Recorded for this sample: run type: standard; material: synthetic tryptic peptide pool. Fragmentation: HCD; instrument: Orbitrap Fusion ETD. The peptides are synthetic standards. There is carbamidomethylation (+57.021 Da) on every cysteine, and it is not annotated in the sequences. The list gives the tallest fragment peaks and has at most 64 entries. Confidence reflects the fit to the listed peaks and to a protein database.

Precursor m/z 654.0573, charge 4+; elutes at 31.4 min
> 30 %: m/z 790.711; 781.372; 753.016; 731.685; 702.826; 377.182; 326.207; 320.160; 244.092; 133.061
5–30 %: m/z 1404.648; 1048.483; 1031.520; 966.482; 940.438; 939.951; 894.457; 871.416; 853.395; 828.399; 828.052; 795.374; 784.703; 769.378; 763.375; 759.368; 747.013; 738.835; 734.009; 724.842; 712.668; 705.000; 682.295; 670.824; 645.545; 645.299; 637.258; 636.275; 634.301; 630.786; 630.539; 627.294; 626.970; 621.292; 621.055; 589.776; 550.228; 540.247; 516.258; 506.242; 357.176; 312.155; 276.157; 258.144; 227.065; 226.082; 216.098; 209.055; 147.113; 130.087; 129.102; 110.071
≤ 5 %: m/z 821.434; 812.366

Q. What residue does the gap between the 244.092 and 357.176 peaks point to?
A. The observed gap, 113.084, agrees with the residue mass of leucine or isoleucine (L/I), 113.084.

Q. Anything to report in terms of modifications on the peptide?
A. Yes - oxidation on M14.

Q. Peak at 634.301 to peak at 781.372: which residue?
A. Here the gap is 147.071, a match for phenylalanine (F) with its residue mass of 147.068.

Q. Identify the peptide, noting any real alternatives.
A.
1. DQLGSSFHSHLPEM(ox)HIFQTEEK - 99%

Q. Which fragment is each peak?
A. 110.071: Imm-H | 129.102: y1-18 | 130.087: y1-17 | 147.113: y1 | 216.098: a2 | 226.082: b2-18 | 227.065: b2-17 | 244.092: b2 | 258.144: y2-18 | 276.157: y2 | 357.176: b3 | 377.182: FQT internal | 506.242: y4 | 516.258: y8^2 | 589.776: y9^2 | 626.970: y15^3 | 627.294: y15^3 M+1 | 634.301: y5 | 645.299: b12-17^2 | 670.824: y11-64^2 | 702.826: y11^2 | 705.000: y17^3 | 734.009: y18^3 | 753.016: y19^3 | 759.368: y12^2 | 781.372: y6 | 790.711: y20^3 | 871.416: y14^2 | 894.457: y7 | 939.951: y15^2 | 940.438: y15^2 M+1 | 1031.520: y8 | 1048.483: y17-17^2 | 1404.648: y11

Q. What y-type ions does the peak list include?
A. y1, y2, y4, y5, y6, y7, y8, y9, y11, y12, y14, y15, y17, y18, y19 and y20.

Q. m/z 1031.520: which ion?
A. m/z 1031.520 is due to y8, that is, the last 8 residues (HIFQTEEK), charge 1+.

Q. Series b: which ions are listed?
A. b2 and b3.